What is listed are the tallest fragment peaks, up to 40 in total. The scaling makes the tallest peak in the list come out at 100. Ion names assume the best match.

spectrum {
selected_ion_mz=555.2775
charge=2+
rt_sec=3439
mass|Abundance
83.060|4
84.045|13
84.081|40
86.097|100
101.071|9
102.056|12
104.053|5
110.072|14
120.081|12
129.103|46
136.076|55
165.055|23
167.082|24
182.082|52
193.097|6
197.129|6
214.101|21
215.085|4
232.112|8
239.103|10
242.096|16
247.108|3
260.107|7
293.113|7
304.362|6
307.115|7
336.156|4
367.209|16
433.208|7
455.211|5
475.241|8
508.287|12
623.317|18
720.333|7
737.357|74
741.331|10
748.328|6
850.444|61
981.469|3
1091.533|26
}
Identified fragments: 182.08 is y1; 239.10 is y2; 508.29 is y4; 623.32 is y5; 737.36 is y6; 850.44 is y7; 260.11 is b2; 720.33 is y6-NH3; 242.10 is b2-H2O; 741.33 is b6-NH3; 101.07 is a1; 232.11 is a2; 84.05 is imm. Q-NH3; 86.10 is imm. L/I; 104.05 is imm. M; 136.08 is imm. Y
Peptide call: QMINDRIGY
Estimated confidence: near certain
Not ruled out: none
Mods: none
Formula: C47H76N14O15S
Monoisotopic mass: 1108.5335 Da
Precursor error: +6.2 ppm
Explained intensity: 59%
Bonds covered: 6 of 8
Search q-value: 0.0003
Protein: Anaphase-promoting complex subunit CDC26 (CDC26, Q8NHZ8)
Protein positions: 59-67
Precursor neutral mass: 1108.540 Da
Residues whose order the peaks leave open: Q1-M2, R6-I7

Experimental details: Sampled organism(s): Homo sapiens. Experimental condition: extract: MHC class I immunoprecipitated peptides. The peptides were not produced by a protease digestion step. Mass spectrometer: orbitrap.